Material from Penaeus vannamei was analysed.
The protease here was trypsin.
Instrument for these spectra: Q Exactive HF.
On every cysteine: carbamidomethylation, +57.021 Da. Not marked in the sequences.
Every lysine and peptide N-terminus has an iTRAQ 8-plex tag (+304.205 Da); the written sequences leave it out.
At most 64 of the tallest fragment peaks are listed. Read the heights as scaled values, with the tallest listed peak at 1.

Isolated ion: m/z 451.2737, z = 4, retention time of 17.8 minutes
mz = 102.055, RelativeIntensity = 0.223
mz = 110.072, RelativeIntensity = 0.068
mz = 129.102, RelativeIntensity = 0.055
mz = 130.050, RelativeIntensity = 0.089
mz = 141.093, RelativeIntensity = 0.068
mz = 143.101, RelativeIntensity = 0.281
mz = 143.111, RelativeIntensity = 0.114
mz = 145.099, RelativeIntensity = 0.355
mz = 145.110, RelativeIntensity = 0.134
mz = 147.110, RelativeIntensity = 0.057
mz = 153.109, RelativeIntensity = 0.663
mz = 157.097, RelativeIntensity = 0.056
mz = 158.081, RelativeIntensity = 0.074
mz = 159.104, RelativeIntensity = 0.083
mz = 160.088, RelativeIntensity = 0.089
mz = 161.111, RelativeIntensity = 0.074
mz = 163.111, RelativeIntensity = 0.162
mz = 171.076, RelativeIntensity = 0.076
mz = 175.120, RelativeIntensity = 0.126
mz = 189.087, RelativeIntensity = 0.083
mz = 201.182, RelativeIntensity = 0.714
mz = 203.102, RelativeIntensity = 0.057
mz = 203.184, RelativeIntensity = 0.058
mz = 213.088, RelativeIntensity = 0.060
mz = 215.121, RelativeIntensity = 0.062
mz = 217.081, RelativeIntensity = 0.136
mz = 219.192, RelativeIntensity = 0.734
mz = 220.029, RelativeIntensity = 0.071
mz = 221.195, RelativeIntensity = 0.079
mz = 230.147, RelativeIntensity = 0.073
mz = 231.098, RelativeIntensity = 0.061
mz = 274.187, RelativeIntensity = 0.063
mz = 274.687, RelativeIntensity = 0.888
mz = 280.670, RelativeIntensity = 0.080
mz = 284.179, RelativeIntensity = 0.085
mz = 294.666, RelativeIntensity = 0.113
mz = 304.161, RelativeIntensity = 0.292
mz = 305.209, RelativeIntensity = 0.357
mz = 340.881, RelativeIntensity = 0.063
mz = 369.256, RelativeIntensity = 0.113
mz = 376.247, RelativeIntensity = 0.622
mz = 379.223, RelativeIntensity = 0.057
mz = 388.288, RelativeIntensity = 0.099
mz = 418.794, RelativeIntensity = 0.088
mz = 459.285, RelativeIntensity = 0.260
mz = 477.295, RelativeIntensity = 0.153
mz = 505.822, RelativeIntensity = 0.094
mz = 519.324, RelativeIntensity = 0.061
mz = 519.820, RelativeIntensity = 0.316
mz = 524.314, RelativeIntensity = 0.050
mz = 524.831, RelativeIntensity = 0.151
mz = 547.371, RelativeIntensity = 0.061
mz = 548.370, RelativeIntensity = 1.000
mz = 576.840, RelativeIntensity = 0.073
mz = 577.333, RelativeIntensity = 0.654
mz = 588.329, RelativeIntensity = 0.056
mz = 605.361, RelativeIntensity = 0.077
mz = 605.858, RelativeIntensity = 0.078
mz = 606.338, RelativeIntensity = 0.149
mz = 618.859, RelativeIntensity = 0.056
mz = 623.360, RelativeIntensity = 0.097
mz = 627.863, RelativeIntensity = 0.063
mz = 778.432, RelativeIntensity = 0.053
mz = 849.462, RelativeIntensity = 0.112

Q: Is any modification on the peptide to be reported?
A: No, none to report.

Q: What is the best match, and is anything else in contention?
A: ATEKDTPK (confident)

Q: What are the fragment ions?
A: 102.055 = immonium E; 274.687 = y2^2+; 305.209 = intact tag; 376.247 = b1; 459.285 = b2-H2O; 477.295 = b2; 519.820 = b4^2+; 548.370 = y2; 577.333 = b5^2+; 588.329 = b3-H2O; 606.338 = b3; 618.859 = b6-H2O^2+; 627.863 = b6^2+